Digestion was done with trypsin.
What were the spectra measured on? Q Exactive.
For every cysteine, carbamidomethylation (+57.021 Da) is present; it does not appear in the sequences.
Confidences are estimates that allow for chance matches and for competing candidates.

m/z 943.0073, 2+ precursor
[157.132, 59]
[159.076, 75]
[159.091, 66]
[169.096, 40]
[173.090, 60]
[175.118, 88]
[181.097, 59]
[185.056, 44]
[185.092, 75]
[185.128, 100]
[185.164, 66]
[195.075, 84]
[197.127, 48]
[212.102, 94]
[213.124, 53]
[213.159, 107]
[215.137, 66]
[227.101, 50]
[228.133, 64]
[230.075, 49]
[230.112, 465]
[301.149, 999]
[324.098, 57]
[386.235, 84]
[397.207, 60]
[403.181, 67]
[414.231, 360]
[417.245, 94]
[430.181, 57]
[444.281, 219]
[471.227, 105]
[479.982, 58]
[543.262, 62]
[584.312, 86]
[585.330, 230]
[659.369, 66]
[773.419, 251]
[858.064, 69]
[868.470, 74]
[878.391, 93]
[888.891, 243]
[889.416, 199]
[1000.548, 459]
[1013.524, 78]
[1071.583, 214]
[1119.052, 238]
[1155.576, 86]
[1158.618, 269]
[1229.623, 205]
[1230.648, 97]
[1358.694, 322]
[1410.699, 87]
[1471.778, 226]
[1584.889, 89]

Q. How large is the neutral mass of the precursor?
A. 1884.000 Da, i.e. (m/z − 1.00728) × 2.

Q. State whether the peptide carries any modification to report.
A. None.

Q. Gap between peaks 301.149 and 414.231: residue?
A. The spacing comes out at 113.082. That corresponds to leucine or isoleucine (L/I), residue mass 113.084.

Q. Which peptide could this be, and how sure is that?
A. TQALIEASAPLMEIAQAK
Certainty: very high, 99%

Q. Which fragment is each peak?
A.
m/z 417.25: y4+
m/z 659.37: y6+
m/z 1000.55: y9+
m/z 1071.58: y10+
m/z 1158.62: y11+
m/z 1358.69: y13+
m/z 1471.78: y14+
m/z 230.11: b2+
m/z 301.15: b3+
m/z 414.23: b4+
m/z 212.10: b2-H2O+
m/z 397.21: b4-NH3+
m/z 157.13: AL-CO internal
m/z 159.08: AS internal
m/z 169.10: AP internal
m/z 185.13: AL internal
m/z 471.23: PLME internal
m/z 584.31: PLMEI internal

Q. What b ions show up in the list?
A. b2, b3 and b4.

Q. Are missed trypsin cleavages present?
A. No, none.

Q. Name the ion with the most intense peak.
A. m/z 301.149, ion b3+, the first 3 residues (TQA), charge 1+.